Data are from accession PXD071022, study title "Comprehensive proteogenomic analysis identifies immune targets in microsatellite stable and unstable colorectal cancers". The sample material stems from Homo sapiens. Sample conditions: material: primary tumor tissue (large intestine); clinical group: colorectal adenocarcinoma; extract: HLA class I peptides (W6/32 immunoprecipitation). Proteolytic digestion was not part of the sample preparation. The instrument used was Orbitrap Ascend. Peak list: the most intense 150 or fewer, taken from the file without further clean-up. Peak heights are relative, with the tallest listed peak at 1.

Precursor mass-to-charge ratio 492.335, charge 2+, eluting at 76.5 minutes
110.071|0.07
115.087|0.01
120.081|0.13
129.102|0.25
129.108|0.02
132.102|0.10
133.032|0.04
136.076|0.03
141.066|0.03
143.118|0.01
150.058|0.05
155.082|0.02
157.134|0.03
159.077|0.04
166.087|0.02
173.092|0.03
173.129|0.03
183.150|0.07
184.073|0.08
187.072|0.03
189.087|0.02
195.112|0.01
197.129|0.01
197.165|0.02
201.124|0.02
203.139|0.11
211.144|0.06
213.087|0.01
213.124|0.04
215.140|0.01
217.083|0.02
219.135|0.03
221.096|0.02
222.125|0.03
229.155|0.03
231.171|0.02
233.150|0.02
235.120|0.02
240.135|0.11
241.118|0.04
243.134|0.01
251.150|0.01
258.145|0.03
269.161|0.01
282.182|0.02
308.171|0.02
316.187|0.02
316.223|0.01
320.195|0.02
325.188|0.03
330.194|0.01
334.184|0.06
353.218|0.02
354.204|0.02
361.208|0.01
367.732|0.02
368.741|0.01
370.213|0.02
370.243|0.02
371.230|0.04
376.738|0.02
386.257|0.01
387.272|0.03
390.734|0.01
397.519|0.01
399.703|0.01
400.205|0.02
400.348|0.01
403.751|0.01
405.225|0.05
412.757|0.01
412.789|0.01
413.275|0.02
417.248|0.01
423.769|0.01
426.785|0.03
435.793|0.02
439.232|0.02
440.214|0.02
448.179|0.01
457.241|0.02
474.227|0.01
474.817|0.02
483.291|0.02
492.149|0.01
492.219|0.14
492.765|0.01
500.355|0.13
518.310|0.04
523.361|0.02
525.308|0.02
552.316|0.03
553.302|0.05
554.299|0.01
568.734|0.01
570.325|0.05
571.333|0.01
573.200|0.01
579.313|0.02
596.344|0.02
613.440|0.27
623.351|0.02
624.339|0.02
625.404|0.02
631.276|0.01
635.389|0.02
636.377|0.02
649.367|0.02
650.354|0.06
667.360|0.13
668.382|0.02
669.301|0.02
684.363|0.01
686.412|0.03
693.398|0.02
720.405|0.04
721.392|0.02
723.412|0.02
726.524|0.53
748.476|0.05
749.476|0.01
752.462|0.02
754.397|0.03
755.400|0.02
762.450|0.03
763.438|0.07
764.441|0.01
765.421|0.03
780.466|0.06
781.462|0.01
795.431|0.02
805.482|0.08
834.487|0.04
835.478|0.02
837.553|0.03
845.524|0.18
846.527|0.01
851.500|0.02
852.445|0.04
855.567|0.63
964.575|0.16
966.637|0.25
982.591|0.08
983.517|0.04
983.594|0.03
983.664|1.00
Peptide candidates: {"KEILLRVL": "firm, 99%"}
Matched intensity: 41%
Bond coverage: 7 of 7
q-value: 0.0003
Interpreted peaks:
mz,ion
132.102,y1+
231.171,y2+
240.135,b2-H2O+
241.118,b2-NH3+
258.145,b2+
353.218,b3-H2O+
354.204,b3-NH3+
368.741,b6-NH3++
370.243,y3-NH3+
371.230,b3+
387.272,y3+
426.785,b7++
500.355,y4+
613.440,y5+
726.524,y6+
837.553,y7-H2O+
855.567,y7+
983.664,parent+